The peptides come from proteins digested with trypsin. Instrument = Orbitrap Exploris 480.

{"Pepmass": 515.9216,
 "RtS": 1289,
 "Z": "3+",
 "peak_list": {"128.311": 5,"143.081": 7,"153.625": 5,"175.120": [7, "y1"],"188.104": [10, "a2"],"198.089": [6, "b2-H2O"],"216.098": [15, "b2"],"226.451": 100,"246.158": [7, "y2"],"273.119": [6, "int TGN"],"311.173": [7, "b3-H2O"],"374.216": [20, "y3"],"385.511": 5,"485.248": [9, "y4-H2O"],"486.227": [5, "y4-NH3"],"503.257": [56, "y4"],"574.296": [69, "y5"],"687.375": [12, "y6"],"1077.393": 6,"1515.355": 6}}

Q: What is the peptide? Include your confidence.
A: NTIEETGNLAEQAR - confident

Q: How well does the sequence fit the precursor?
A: That is an error of -0.1 ppm, since the calculated m/z is 515.9216.

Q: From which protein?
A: Laminin subunit gamma-1 (LAMC1, P11047), residues 1122 to 1135.

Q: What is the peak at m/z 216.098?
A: Assignment for m/z 216.098: b2, i.e. the first 2 residues (NT), charge 1+.